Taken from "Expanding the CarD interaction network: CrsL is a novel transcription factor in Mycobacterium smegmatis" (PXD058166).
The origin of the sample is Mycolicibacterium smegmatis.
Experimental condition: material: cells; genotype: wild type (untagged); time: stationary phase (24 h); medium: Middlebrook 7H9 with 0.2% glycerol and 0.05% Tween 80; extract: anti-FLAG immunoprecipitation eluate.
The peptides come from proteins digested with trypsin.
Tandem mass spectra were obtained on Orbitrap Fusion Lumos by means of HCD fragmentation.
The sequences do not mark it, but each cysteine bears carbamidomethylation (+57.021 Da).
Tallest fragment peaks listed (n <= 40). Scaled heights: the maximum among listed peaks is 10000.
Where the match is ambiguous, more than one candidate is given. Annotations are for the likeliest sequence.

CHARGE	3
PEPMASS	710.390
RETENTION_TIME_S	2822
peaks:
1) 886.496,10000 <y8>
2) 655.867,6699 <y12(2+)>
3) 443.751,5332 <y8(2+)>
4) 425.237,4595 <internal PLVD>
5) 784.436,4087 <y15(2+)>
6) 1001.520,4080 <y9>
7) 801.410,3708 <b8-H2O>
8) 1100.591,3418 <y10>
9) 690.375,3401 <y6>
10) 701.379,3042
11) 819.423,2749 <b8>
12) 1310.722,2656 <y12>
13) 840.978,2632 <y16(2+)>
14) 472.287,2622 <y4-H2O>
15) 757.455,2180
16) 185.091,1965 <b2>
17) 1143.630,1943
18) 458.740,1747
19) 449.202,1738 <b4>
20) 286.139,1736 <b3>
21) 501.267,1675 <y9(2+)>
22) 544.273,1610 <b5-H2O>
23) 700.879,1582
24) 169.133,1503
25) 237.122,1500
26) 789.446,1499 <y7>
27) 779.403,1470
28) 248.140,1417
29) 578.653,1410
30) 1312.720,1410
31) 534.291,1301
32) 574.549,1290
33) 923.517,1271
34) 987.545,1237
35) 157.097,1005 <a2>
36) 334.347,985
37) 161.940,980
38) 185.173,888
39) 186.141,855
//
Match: SPTYIGSLPLVDPVAEKTNK (confident, 99%)
Modifications: none; Formula: C96H157N23O31; Calculated monoisotopic mass: 2128.1416 Da; Cleavages seen: 10 of 19; Source protein: FAD-containing monooxygenase EthA (ethA, A0R665); Protein positions: 208-227